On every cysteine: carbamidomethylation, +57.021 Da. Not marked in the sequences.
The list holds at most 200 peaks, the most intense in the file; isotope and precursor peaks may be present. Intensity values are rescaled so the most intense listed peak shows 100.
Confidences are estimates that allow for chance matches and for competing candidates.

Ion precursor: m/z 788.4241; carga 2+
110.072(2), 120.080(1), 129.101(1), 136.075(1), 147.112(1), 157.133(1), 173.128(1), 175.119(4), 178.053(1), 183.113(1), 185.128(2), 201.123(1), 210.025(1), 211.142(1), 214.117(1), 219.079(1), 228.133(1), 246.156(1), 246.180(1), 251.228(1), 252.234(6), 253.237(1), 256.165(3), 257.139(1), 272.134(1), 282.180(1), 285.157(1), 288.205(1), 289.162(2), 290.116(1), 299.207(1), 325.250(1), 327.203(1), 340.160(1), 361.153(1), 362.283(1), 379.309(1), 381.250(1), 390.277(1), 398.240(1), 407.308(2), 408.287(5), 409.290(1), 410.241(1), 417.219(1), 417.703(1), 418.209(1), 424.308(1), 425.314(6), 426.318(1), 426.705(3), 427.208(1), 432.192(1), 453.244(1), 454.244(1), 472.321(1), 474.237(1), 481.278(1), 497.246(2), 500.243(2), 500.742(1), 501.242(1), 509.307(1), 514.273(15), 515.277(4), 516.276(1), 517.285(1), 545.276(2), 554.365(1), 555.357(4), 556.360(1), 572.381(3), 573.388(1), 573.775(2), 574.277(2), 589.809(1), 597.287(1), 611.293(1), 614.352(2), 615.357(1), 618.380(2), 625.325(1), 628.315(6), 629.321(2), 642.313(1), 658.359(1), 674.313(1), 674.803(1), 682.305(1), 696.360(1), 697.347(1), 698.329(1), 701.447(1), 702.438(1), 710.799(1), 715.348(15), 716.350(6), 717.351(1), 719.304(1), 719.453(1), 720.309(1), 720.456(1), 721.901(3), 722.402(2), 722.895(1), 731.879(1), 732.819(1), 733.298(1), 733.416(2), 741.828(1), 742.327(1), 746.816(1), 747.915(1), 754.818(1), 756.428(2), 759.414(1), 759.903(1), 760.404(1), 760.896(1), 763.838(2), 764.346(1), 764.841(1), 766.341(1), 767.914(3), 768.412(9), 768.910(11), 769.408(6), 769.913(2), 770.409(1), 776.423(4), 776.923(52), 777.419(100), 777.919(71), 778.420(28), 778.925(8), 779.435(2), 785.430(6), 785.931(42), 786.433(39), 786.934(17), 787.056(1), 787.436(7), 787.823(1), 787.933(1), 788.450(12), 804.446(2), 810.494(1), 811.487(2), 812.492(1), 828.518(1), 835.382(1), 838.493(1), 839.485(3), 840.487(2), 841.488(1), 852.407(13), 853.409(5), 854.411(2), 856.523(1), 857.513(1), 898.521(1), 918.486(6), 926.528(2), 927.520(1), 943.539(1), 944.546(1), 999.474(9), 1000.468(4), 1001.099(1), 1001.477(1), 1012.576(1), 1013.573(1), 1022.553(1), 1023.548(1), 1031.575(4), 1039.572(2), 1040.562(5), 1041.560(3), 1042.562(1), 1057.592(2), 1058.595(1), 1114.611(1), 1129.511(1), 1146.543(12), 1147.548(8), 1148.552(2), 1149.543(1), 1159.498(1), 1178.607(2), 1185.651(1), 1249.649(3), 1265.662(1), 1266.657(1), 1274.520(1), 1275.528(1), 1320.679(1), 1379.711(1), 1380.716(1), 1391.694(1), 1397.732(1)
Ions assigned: y1+ +K 147.112 | y2+ +V 246.180 | y6+ 618.380 | y7+ +N[+0.9840] 733.416 | y8+ +A 804.446 | y9+ +N 918.486 | y10+ +I 1031.575 | y11+ +M[+15.9949] 1178.607 | y11++ 589.809 | y12+ +A 1249.649 | y12++ 625.325 | y13+ +A 1320.679 | y14++ +A 696.360 | y15++ +A 731.879 | b2+ +IA 185.128 | b3+ +A 256.165 | b4+ +A 327.203 | b5+ +A 398.240 | b6+ +M[+15.9949] 545.276 | b7+ +I 658.359 | y1-H2O+ 129.101 | y11-CH4SO+ 1114.611 | y12-CH4SO+ 1185.651 | b6-CH4SO+ 481.278 | a2+ 157.133 | a4+ 299.207 | parent-CH4SO++ 756.428
Best match: IAAAAM[+15.9949]INAN[+0.9840]SATIVK
Probability correct: 85%
Other contenders: something unlisted - 15%
Modifications: oxidation on M6 and deamidation on N10 | Mass error: -0.1 ppm | Intensity explained: 6% | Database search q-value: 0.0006 | From protein: Allophycocyanin subunit beta-18 (apcF, P74551) | Residues: 38-53 | Neutral mass: 1574.834 Da | Stretches of unproven order: S11-I14

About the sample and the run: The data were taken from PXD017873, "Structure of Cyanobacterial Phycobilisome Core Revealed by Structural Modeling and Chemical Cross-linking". Sample from Synechocystis sp. PCC 6803 substr. GT-S. Sample details: treatment: BS3 chemical cross-linking. The sample was digested using trypsin. Measurements were performed with Q Exactive HF as the instrument.